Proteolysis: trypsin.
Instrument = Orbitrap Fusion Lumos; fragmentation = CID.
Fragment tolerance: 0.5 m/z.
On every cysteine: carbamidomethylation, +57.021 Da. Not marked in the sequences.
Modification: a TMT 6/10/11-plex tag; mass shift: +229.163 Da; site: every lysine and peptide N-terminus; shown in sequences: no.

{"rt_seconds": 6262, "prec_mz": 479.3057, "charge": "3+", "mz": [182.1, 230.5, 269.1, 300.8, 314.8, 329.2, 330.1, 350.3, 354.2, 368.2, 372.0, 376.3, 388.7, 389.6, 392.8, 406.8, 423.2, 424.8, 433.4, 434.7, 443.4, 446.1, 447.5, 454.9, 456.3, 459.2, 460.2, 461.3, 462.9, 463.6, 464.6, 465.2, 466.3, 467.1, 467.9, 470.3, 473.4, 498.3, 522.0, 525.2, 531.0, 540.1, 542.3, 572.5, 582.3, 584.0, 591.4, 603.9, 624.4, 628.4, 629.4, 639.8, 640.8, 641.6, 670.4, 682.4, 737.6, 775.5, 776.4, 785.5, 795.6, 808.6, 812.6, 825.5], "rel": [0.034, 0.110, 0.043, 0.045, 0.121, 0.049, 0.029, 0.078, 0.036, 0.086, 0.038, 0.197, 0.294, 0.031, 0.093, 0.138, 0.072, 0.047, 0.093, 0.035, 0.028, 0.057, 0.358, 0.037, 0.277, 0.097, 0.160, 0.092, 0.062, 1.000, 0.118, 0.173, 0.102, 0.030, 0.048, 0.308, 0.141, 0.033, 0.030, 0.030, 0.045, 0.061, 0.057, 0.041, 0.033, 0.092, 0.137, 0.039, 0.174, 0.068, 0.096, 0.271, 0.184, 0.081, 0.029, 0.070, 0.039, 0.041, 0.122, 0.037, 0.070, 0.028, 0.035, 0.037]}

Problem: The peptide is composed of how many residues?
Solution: 8 residues long.

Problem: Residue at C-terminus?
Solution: Lysine, K.

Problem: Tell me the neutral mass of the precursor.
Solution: Computed: 1434.895 Da. Method: (m/z − 1.00728) × 3.

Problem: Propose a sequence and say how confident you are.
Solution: RLEALFTK, 0.90

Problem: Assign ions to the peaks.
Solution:
376.3,y1
624.4,y3
473.4,parent-H2O+++
406.8,b5++
314.8,b3++
459.2,y2-H2O
350.3,b4++
628.4,b3
531.0,b7++
737.6,y4
812.6,b5
808.6,y5

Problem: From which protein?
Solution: Breast cancer type 2 susceptibility protein (BRCA2, P51587), residues 2861 to 2868.